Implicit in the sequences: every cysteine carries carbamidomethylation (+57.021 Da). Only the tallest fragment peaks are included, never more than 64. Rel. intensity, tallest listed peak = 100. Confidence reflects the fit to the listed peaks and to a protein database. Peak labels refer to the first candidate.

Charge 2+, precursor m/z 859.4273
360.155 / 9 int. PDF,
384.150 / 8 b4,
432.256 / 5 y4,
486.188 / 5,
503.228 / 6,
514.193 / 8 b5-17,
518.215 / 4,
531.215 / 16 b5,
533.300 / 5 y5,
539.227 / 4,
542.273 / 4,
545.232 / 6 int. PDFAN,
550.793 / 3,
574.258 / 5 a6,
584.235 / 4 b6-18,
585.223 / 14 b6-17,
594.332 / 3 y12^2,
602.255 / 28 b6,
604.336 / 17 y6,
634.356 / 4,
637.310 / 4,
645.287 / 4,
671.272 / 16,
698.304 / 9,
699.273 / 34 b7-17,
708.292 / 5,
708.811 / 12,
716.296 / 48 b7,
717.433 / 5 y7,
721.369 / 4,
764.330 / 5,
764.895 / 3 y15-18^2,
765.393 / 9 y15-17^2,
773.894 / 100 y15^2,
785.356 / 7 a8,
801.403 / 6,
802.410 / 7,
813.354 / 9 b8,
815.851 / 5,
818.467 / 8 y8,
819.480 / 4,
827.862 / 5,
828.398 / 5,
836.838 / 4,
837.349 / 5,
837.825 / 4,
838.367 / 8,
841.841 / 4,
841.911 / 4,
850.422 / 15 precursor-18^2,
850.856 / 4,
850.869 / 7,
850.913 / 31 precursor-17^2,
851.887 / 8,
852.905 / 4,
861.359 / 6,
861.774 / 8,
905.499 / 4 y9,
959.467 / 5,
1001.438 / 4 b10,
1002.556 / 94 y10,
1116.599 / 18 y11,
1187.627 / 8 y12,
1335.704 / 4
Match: GNPDFANPSTIATGSLR (99%)
Precursor mass error: -1.8 ppm | Share of listed intensity explained: 73% | Stretches of unproven order: G1-N2, P3-D4, G14-R17

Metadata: Sample source (organism): Flavobacterium sp. F52. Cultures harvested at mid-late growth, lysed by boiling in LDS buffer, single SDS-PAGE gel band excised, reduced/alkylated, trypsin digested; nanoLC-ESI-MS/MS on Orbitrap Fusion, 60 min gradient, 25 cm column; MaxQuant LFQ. Sample details: material: whole cells; medium: minimal A medium with glucose. Cleavage enzyme: trypsin. Instrument used: Orbitrap Fusion.